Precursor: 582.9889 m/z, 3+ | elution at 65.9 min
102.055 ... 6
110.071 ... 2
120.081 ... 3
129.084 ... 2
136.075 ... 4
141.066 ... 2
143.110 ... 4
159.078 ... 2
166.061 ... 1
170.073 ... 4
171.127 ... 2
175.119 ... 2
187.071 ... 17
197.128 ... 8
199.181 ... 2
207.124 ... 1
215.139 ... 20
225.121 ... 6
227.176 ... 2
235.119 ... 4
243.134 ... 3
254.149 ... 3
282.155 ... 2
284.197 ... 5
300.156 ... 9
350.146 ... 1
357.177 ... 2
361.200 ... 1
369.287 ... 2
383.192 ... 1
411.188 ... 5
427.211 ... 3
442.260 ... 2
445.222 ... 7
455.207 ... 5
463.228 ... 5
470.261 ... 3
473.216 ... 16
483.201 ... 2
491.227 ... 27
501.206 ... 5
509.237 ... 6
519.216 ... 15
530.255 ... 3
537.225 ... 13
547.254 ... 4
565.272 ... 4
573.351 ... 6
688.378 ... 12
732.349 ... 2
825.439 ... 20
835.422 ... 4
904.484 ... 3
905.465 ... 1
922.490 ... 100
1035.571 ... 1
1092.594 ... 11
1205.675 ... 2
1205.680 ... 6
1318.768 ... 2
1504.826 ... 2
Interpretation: ELGELLGIPHDLVWR 99%
PTMs: none
Elemental formula: C81H127N21O22
Precursor mass error: -0.9 ppm
Explained intensity: 61%
Bond coverage: 12 of 14
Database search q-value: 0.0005
Neutral mass: 1745.945 Da
Residues whose order the peaks leave open: E1-L2, L12-V13
Labelled peaks: 175.119 is y(1), 361.200 is y(2), 573.351 is y(4), 688.378 is y(5), 825.439 is y(6), 922.490 is y(7), 1035.571 is y(8), 1092.594 is y(9), 1205.680 is y(10), 1318.768 is y(11), 1504.826 is y(13), 243.134 is b(2), 300.156 is b(3), 904.484 is y(7)-H2O, 905.465 is y(7)-NH3, 225.121 is b(2)-H2O, 411.188 is b(4)-H2O, 102.055 is a(1), 215.139 is a(2), 159.078 is int GE-CO, 187.071 is int GE, 199.181 is int LL-CO, 207.124 is int PH-CO, 227.176 is int LL, 235.119 is int PH, 284.197 is int LLG, 350.146 is int PHD, 463.228 is int IPHD, 110.071 is imm H

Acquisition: Digestion of the proteins employed trypsin.